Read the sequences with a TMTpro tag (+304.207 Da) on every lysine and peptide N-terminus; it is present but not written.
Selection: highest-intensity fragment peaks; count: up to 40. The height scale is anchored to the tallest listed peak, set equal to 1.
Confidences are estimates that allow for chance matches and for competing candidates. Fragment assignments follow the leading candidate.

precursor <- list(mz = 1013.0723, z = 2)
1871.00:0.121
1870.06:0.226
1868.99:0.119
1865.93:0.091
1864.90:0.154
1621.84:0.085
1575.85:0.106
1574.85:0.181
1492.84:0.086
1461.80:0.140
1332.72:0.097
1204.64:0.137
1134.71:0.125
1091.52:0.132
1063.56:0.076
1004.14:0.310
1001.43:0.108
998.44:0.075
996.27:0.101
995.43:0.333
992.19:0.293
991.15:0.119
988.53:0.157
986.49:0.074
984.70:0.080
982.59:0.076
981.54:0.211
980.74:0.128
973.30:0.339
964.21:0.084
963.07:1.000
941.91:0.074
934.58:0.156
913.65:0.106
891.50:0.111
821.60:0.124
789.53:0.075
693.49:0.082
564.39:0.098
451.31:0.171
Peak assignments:
451.31  y1
564.39  y2
693.49  y3
821.60  y4
891.50  b5
934.58  y5
1004.14  parent-H2O 2+
1091.52  b7
1134.71  y7
1204.64  b8
1332.72  b9
1461.80  b10
1492.84  y10
1574.85  b11
1575.85  b11 iso1
1621.84  y11
Putative peptide: VETEQAEIQELK [0.99]
Modified residues: only the fixed ones; Formula: C76[13C]14H151N17[15N]4O30; Calculated mass: 2024.1287 Da; Mass error: +0.7 ppm; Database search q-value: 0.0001; Protein match: Centromere protein F (CENPF, P49454); Protein's organism: Homo sapiens; Precursor neutral mass: 2024.130 Da

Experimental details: The sample was obtained from Homo sapiens. The sample: strain: HEK293T; material: cultured cells; extract: AHA-labelled newly synthesized proteins, streptavidin enrichment. The digest was prepared with trypsin. For these measurements the instrument was Orbitrap Fusion Lumos and fragmentation was done by CID. MS2 resolution: low (0.5 m/z tolerance).